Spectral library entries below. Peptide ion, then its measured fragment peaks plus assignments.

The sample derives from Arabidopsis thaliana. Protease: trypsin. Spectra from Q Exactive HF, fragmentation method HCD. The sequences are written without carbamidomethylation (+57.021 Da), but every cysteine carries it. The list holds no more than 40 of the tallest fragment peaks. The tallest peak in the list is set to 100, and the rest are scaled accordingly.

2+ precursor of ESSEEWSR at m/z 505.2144
mz:105.560 int:9
mz:129.102 int:18
mz:136.075 int:19
mz:159.603 int:9
mz:175.119 int:11 y1
mz:189.087 int:12 a2
mz:192.375 int:10
mz:199.069 int:17 b2-H2O
mz:209.590 int:100
mz:209.653 int:10
mz:217.081 int:11 b2
mz:235.108 int:11
mz:262.150 int:15 y2
mz:289.086 int:8
mz:302.074 int:16
mz:302.104 int:13
mz:448.229 int:18 y3
mz:576.729 int:14
mz:577.269 int:43 y4
mz:793.352 int:14 y6
Est. probability: 0.99

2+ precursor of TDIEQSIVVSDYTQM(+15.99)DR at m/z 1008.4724
mz:101.020 int:12
mz:104.578 int:12
mz:163.409 int:13
mz:302.103 int:71
mz:330.166 int:17 b3
mz:412.966 int:12
mz:440.217 int:13
mz:459.204 int:19 b4
mz:769.365 int:18 b7-H2O
mz:829.346 int:21 y6
mz:944.369 int:16 y7
mz:1031.413 int:97 y8
mz:1066.493 int:20
mz:1130.482 int:96 y9
mz:1165.544 int:16 y10-CH4SO
mz:1218.624 int:16
mz:1229.543 int:100 y10
mz:1429.655 int:19 y12
mz:1475.664 int:76
mz:1476.650 int:20
mz:1914.535 int:14
Est. probability: 0.90

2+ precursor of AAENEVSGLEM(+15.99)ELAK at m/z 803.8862
mz:102.055 int:5 imm(E)
mz:115.087 int:11 a2
mz:120.081 int:5
mz:129.102 int:10 y1-H2O
mz:130.086 int:5 y1-NH3
mz:136.075 int:16
mz:143.082 int:25 b2
mz:147.113 int:12 y1
mz:218.151 int:19 y2
mz:226.082 int:11 internal EN-H2O
mz:230.083 int:5
mz:244.093 int:36 internal EN
mz:272.124 int:14 b3
mz:302.065 int:7
mz:302.107 int:16
mz:315.130 int:5 internal AEN
mz:331.232 int:5 y3
mz:343.160 int:13 internal NEV
mz:355.123 int:9 internal ENE-H2O
mz:369.141 int:6 b4-NH3
mz:373.133 int:12 internal ENE
mz:386.168 int:17 b4
mz:469.203 int:5
mz:470.187 int:10
mz:498.175 int:20 b5-NH3
mz:515.210 int:36 b5
mz:569.256 int:11
mz:597.251 int:11 b6-NH3
mz:607.309 int:11 y5
mz:614.276 int:5 b6
mz:736.356 int:20 y6
mz:842.458 int:5 y8-CH4SO
mz:849.437 int:5 y7
mz:906.464 int:41 y8
mz:929.492 int:25 y9-CH4SO
mz:993.494 int:100 y9
mz:1028.557 int:13 y10-CH4SO
mz:1092.563 int:41 y10
mz:1221.599 int:5 y11
mz:1335.640 int:6 y12
Est. probability: 0.99

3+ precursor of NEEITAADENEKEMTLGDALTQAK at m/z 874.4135
mz:102.055 int:8 imm(E)
mz:129.102 int:15 y1-H2O
mz:136.075 int:24
mz:147.113 int:15 y1
mz:171.149 int:31
mz:187.144 int:8 internal IT-CO
mz:199.072 int:8
mz:199.144 int:24
mz:209.657 int:16
mz:209.687 int:25
mz:209.705 int:14
mz:215.139 int:7 internal IT
mz:216.098 int:38 a2
mz:218.150 int:6 y2
mz:226.081 int:21 b2-H2O
mz:244.093 int:100 b2
mz:300.190 int:7
mz:301.966 int:19
mz:373.135 int:81 b3
mz:447.254 int:19 y4
mz:460.168 int:8
mz:486.220 int:15 b4
mz:631.374 int:7 y6
mz:803.423 int:43 y8
mz:866.400 int:6
mz:889.445 int:6 y16^2+
mz:916.507 int:16 y9
mz:945.440 int:5
mz:982.465 int:5 y18^2+
mz:982.983 int:7
mz:1017.558 int:16 y10
mz:1017.997 int:12 y19^2+
mz:1018.486 int:8
mz:1052.992 int:7
mz:1068.502 int:35 y20^2+
mz:1125.056 int:6 y21^2+
mz:1125.550 int:15 y21^2+ M+1
mz:1181.599 int:18
mz:1189.577 int:16 y22^2+
mz:1277.633 int:9 y12
Est. probability: 0.99